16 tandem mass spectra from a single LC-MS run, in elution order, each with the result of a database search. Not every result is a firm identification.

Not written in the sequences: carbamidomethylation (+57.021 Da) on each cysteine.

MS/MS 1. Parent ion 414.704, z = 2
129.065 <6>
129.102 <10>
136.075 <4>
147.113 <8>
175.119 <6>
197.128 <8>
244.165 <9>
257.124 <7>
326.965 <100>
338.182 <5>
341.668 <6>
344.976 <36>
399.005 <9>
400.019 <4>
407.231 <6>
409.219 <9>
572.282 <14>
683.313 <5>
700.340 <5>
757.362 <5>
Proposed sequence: AGQYAYR 95%
Mods: none
Molecular formula: C37H53N11O11
Explained intensity: 26%
Residues whose order the peaks leave open: none
Identified fragments:
- b2, 129.065
- immonium Y, 136.075
- y1, 175.119
- b3, 257.124
- y2, 338.182
- y3, 409.219
- y4, 572.282
- y5-NH3, 683.313
- y5, 700.340
- y6, 757.362

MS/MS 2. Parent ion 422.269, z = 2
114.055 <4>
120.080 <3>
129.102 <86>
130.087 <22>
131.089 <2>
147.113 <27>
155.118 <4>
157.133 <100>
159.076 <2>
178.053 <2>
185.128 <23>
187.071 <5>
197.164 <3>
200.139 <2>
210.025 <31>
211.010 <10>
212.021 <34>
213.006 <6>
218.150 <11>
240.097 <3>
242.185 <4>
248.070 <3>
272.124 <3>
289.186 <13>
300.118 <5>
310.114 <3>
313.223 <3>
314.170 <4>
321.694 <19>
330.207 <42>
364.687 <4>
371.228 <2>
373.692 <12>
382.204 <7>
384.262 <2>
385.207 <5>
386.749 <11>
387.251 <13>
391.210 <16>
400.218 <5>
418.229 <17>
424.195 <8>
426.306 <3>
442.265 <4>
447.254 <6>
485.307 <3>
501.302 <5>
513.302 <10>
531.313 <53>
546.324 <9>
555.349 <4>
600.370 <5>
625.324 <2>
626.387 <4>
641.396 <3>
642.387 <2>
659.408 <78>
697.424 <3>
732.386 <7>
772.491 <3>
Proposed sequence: AIKIEAAK 95%
Mods: none
Molecular formula: C38H70N10O11
Explained intensity: 72%
Residues whose order the peaks leave open: none
Identified fragments:
- y1-H2O, 129.102
- y1-NH3, 130.087
- y1-NH3 isotope, 131.089
- y1, 147.113
- a2, 157.133
- b2, 185.128
- y2-H2O, 200.139
- y2, 218.150
- internal IK, 242.185
- internal EAA, 272.124
- y3, 289.186
- b3, 313.223
- internal IEA, 314.170
- y6-NH3²⁺, 321.694
- y6²⁺, 330.207
- internal KIE, 371.228
- internal IEAA, 385.207
- y7²⁺, 386.749
- y4-H2O, 400.218
- y4, 418.229
- b4, 426.306
- internal KIEA, 442.265
- y5-H2O, 513.302
- y5, 531.313
- b5, 555.349
- b6, 626.387
- y6-H2O, 641.396
- y6-NH3, 642.387
- y6, 659.408
- b7, 697.424
- y7, 772.491

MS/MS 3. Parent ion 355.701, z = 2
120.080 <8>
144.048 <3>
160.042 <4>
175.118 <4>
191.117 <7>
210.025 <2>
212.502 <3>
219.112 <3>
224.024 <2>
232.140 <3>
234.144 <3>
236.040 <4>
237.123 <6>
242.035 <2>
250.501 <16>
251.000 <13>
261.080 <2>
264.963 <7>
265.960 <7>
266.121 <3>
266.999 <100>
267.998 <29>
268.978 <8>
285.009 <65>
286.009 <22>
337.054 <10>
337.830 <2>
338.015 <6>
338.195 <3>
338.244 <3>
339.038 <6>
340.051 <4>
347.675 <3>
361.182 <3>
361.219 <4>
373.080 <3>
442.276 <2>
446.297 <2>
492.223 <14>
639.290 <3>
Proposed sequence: none found

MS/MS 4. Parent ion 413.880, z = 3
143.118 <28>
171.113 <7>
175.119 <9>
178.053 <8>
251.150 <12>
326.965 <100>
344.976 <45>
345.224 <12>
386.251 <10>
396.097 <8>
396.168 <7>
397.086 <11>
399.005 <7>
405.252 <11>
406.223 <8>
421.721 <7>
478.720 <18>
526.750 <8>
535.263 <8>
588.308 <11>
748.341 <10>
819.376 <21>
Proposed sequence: AVLHACQDGLR 99%
Mods: only the fixed ones
Molecular formula: C51H86N18O16S
Explained intensity: 36%
Residues whose order the peaks leave open: A1-V2, Q7-D8, G9-L10
Identified fragments:
- a2, 143.118
- b2, 171.113
- y1, 175.119
- y3, 345.224
- y8²⁺, 478.720
- y9-NH3²⁺, 526.750
- y9²⁺, 535.263
- y5, 588.308
- y6, 748.341
- y7, 819.376

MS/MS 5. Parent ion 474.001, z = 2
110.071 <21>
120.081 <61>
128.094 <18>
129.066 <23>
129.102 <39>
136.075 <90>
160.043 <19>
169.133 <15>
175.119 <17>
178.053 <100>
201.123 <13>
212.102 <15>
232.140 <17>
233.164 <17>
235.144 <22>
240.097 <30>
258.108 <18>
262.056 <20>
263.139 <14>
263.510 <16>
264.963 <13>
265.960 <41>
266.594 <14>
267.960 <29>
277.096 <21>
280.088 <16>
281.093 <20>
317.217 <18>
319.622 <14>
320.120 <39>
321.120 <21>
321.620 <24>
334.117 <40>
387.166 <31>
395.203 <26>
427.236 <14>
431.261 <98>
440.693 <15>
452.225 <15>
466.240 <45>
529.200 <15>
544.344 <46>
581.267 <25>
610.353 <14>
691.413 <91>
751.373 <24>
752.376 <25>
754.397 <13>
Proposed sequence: no reliable match

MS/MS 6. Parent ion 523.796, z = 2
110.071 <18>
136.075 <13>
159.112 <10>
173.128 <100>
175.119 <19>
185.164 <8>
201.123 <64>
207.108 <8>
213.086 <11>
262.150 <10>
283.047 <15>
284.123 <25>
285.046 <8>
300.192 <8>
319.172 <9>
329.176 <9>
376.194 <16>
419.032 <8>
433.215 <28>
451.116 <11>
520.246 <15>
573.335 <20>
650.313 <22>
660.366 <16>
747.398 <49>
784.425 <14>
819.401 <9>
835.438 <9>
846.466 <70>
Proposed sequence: TVVSSGLIDR 95%
Mods: none
Molecular formula: C44H79N13O16
Explained intensity: 56%
Residues whose order the peaks leave open: T1-V2, G6-D9
Identified fragments:
- a2, 173.128
- y1, 175.119
- b2, 201.123
- b3, 300.192
- y5, 573.335
- y6, 660.366
- y7, 747.398
- y8, 846.466

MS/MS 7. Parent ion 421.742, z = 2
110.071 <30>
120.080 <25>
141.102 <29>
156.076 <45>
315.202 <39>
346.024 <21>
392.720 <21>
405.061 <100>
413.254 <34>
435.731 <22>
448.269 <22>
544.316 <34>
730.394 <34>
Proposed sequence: unidentified

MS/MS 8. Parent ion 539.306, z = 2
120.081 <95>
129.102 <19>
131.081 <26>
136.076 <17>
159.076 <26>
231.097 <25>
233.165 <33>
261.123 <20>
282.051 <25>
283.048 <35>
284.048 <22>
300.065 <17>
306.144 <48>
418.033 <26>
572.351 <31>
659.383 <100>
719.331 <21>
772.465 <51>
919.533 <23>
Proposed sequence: SAFISGQVLR 90%
Mods: none
Molecular formula: C48H80N14O14
Explained intensity: 61%
Residues whose order the peaks leave open: S1-A2, G6-R10
Identified fragments:
- immonium F, 120.081
- a2, 131.081
- b2, 159.076
- b3, 306.144
- y5, 572.351
- y6, 659.383
- y7, 772.465
- y8, 919.533

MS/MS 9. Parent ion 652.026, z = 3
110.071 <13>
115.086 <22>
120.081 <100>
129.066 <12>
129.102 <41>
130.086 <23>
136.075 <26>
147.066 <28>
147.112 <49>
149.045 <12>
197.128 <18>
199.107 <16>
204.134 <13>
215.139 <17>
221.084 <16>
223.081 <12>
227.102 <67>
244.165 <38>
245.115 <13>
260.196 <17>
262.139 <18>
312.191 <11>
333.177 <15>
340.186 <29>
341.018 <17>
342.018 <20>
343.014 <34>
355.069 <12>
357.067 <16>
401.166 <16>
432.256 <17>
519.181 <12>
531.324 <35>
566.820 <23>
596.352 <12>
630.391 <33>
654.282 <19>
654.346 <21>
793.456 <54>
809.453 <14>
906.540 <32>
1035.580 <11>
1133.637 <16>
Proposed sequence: KPLKYYLEVESRDVSK 85%
Mods: none
Molecular formula: C89H144N22O27
Explained intensity: 26%
Residues whose order the peaks leave open: K1-Y5, V9-S15
Identified fragments:
- y1-H2O, 129.102
- y1-NH3, 130.086
- immonium Y, 136.075
- y1, 147.112
- b5, 630.391
- b6, 793.456
- b7, 906.540
- b8, 1035.580

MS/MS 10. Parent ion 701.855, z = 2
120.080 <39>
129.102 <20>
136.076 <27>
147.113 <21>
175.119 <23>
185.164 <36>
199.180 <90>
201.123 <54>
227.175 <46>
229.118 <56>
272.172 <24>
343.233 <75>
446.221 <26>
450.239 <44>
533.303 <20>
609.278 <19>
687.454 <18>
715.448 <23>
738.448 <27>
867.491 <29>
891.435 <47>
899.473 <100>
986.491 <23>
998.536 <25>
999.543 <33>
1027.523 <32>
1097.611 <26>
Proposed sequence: DLFCEANPIPVK 95%
Mods: only the fixed ones
Molecular formula: C63H99N15O19S
Explained intensity: 35%
Residues whose order the peaks leave open: D1-L2, A6-I9, P10-V11
Identified fragments:
- immonium F, 120.080
- y1-H2O, 129.102
- y1, 147.113
- a2, 201.123
- b2, 229.118
- y3, 343.233
- y7, 738.448
- y8, 867.491
- y9, 1027.523

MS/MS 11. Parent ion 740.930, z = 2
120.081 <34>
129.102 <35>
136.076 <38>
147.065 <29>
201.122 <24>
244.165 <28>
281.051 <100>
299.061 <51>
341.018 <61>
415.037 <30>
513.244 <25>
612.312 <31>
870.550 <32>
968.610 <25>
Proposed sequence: LFDHVIIAVAASPK 60%
Identified fragments:
- immonium F, 120.081
- y1-H2O, 129.102
- y2, 244.165
- b4, 513.244
- b5, 612.312
- y10, 968.610

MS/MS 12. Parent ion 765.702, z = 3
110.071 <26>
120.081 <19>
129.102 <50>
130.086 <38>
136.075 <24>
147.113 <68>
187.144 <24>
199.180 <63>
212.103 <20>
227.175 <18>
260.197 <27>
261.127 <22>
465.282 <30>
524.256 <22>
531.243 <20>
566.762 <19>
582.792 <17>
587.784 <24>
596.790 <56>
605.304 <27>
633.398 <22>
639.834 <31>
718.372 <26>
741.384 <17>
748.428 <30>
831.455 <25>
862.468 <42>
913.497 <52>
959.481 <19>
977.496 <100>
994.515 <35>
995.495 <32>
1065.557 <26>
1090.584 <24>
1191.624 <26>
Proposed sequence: not identified

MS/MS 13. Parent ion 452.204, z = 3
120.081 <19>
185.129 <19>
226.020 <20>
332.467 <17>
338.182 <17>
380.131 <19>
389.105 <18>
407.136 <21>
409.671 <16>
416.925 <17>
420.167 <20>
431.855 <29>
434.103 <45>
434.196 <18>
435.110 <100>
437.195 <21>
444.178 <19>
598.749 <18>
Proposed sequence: NGASNPSSGTSGYR 45%
Identified fragments:
- y2, 338.182
- b5, 444.178

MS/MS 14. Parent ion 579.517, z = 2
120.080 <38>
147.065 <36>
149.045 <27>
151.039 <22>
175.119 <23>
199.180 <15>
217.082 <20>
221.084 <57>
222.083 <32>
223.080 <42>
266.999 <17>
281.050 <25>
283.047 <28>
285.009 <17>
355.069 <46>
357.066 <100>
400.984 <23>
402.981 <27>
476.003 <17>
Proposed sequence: no confident match

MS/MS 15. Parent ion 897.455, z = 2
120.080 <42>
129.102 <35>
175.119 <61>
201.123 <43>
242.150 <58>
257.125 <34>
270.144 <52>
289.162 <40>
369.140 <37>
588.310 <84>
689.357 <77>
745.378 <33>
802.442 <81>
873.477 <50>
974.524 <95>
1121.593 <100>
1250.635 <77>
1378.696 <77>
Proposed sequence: unknown

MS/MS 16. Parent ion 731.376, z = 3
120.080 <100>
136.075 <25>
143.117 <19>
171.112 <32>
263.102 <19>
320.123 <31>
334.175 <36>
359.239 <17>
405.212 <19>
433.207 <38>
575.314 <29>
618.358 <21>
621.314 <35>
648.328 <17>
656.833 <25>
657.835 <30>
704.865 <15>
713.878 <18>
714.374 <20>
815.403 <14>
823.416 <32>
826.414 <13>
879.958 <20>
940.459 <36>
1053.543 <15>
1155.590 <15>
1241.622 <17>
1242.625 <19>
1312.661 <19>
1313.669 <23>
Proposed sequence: LGFDLGYIASTLNNHTDIAR at M+1 90%
Mods: none
Molecular formula: C97H151N27O31
Explained intensity: 82%
Residues whose order the peaks leave open: L1-G2, F3-D4, G6-I8, S10-T11, N14-H15, T16-D17, I18-R20
Identified fragments:
- immonium F, 120.080
- immonium Y, 136.075
- a2, 143.117
- b2, 171.112
- internal FD, 263.102
- internal GFD, 320.123
- internal LGY, 334.175
- y3, 359.239
- a4, 405.212
- b4, 433.207
- y5, 575.314
- y11²⁺, 621.314
- y12²⁺, 656.833
- y13-NH3²⁺, 704.865
- y15²⁺, 823.416
- y7, 826.414
- y16²⁺, 879.958
- y8, 940.459
- y9, 1053.543
- y11, 1241.622
- y11 isotope, 1242.625
- y12, 1312.661
- y12 isotope, 1313.669

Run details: The proteins were cleaved with trypsin. The data come from Orbitrap Astral.